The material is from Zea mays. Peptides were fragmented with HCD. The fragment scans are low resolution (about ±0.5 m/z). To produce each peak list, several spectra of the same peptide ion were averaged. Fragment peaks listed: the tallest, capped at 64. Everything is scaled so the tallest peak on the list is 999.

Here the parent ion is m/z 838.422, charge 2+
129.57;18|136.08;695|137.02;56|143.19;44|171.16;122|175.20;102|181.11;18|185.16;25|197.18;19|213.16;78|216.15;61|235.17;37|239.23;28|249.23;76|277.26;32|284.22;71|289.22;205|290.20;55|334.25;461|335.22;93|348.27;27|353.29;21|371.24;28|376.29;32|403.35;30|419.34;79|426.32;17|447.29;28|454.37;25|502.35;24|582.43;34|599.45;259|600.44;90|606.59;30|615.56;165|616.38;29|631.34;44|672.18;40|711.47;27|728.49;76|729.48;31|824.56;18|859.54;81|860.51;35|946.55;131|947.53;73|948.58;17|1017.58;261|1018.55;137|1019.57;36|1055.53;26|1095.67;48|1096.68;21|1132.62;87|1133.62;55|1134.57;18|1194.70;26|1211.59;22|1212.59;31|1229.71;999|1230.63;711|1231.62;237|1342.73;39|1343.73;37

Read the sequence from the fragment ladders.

The neutral mass of the precursor (m/z 838.422, 2+) is 1674.829 Da.

Reading the y ions from the C-terminus, with water plus a proton (19.018) as the start:
y1 175.20: +156.18 = R
y2 290.20: +115.00 = D
y3 403.35: +113.15 = L/I
y4 502.35: +99.00 = V
y5 599.45: +97.10 = P
y6 728.49: +129.04 = E
y7 859.54: +131.05 = M
y8 946.55: +87.01 = S
y9 1017.58: +71.03 = A
y10 1132.62: +115.04 = D
y11 1229.71: +97.09 = P
y12 1342.73: +113.02 = L/I
From the end of the y ladder to the whole peptide (MH+): 333.11 = a gap that fits F + W, or M(+15.99) + W (order open)

b series read N-terminus first; origin at a proton (1.007):
b2 171.16: +170.15 = a gap that fits A + V, or G + L/I (order open)
b3 334.25: +163.09 = Y
b4 447.29: +113.04 = L/I

Combined: [170.15]YLPDASMEPVLDR. These steps give only the mass of each gap. Any L could be I.

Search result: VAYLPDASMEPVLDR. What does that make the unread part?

170.15: VA, 170.106 by calculation
Whole peptide: calculated 1674.829 Da, measured 1674.829.

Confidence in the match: near certain, 99%
Peak annotations: Y immonium at 136.08 | a2 at 143.19 | b2 at 171.16 | y1 at 175.20 | y2 at 290.20 | b3 at 334.25 | y3 at 403.35 | a4 at 419.34 | b4 at 447.29 | y4 at 502.35 | y5-NH3 at 582.43 | y5 at 599.45 | y5 isotope at 600.44 | y11 2+ at 615.56 | a6 at 631.34 | y6-NH3 at 711.47 | y6 at 728.49 | y6 isotope at 729.48 | y7 at 859.54 | y7 isotope at 860.51 | y8 at 946.55 | y8 isotope at 947.53 | y9 at 1017.58 | y9 isotope at 1018.55 | y10 at 1132.62 | y10 isotope at 1133.62 | y11-H2O at 1211.59 | y11-NH3 at 1212.59 | y11 at 1229.71 | y11 isotope at 1230.63 | y12 at 1342.73 | y12 isotope at 1343.73